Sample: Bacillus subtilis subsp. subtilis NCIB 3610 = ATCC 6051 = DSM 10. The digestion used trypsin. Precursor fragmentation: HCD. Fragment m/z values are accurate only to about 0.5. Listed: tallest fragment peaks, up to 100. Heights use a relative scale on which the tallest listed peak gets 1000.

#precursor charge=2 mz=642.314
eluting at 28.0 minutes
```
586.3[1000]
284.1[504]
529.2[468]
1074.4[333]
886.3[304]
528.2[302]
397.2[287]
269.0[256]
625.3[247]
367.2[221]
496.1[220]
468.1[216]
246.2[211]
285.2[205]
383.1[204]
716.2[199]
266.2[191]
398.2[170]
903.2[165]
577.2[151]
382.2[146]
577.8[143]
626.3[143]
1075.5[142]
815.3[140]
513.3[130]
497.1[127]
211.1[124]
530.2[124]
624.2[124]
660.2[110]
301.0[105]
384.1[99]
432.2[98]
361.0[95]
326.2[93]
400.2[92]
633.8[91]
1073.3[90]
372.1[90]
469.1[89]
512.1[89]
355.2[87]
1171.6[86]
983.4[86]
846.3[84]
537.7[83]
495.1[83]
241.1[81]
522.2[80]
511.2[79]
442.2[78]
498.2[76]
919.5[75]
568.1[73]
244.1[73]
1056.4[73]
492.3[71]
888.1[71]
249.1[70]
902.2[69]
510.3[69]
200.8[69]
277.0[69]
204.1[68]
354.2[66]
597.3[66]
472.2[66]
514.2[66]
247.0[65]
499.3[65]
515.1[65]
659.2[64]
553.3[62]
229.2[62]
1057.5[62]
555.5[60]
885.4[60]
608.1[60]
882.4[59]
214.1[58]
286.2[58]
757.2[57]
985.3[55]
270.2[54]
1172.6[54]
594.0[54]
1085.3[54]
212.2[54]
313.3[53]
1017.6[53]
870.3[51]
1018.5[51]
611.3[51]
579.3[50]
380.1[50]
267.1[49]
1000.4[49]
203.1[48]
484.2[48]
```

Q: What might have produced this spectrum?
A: IPGNGGEMPFHK (confidence 99%)

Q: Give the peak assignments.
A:
- 284.1: y2
- 528.2: y4
- 659.2: y5
- 1073.3: y10
- 211.1: b2
- 382.2: b4
- 496.1: b6
- 625.3: b7
- 1000.4: b10
- 266.2: y2-H2O
- 510.3: y4-H2O
- 511.2: y4-NH3
- 885.4: y8-NH3
- 1056.4: y10-NH3
- 608.1: b7-NH3
- 983.4: b10-NH3
- 354.2: a4
- 597.3: a7
- 1057.5: y10-NH3 isotope